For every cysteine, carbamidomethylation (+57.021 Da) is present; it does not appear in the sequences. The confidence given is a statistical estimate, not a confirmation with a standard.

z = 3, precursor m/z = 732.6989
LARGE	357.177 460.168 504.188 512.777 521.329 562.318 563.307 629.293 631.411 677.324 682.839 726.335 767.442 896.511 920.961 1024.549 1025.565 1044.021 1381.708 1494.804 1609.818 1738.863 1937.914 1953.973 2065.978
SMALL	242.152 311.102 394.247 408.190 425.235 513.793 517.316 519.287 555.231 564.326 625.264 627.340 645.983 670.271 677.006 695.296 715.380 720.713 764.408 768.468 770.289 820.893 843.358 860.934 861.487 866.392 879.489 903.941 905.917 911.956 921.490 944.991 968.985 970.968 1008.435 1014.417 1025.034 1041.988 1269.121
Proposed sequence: LENTEDIEEVEQHIQTIR
Assignment confidence: confident, 99%
Other candidates: none found
Chemical formula: C92H150N26O36
Theoretical neutral mass: 2195.0706 Da
Precursor error: +1.9 ppm
Explained intensity: 45%
Bond coverage: 11 of 17
Protein: Lysosomal cobalamin transport escort protein LMBD1 (Lmbrd1, Q8K0B2)
Protein's organism: Mus musculus
Peak identities:
- IQ internal, 242.152
- b3, 357.177
- NTED internal, 460.168
- y8^2, 512.777
- y4, 517.316
- y9^2, 562.318
- y11-17^2, 682.839
- y6, 767.442
- y14-18^2, 860.934
- y15-17^2, 911.956
- y16-17^2, 968.985
- y8, 1024.549
- y17^2, 1041.988
- y11, 1381.708
- y12, 1494.804
- y13, 1609.818
- y14, 1738.863
- y16, 1953.973
- y17-17, 2065.978

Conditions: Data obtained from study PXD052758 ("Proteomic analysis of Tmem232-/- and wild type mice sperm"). The sample was prepared from Mus musculus. Conditions of this sample: material: sperm from caudal epididymis; time: 8 weeks old; multiplexed genotypes: Tmem232 knockout and wild type. Proteins were proteolysed with trypsin. Acquisition instrument: timsTOF Pro. Processing: isotope clusters collapsed and converted to charge 1; other peaks left as measured.